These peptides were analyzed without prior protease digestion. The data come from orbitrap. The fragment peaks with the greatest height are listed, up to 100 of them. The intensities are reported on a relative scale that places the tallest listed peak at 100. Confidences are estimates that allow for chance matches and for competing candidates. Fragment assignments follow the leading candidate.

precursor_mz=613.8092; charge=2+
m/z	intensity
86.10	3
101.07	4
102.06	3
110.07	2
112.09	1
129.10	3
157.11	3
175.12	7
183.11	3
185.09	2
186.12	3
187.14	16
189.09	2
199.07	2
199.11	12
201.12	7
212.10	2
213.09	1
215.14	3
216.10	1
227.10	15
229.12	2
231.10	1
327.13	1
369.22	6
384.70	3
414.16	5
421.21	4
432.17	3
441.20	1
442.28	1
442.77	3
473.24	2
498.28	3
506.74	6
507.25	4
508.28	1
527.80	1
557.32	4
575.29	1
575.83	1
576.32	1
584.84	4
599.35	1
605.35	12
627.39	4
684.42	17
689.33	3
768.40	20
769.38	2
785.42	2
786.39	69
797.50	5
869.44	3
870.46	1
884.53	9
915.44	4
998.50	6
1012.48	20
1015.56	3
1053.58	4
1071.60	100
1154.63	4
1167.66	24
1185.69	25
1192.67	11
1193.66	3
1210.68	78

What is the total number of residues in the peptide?
Length: 11 residues.

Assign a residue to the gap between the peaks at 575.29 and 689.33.
The gap is 114.04, which matches asparagine (N), residue mass 114.04.

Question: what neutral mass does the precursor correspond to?
1225.604 Da, the result of (m/z minus 1.00728) times 2.

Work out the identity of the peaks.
{"175.12": "y1 +R", "575.29": "y5", "689.33": "y6 +N", "786.39": "y7 +P", "915.44": "y8 +E", "1012.48": "y9 +P", "506.74": "y9++", "215.14": "b2 +TL", "157.11": "y1-H2O", "187.14": "a2", "86.10": "Imm-L/I", "101.07": "Imm-Q", "102.06": "Imm-E", "112.09": "Imm-R-NH3"}

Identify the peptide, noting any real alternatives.
TLPEPNSQGQR (99%)

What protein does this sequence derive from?
Ubiquitin-like protein 3 (UBL3, O95164), residues 93 to 103.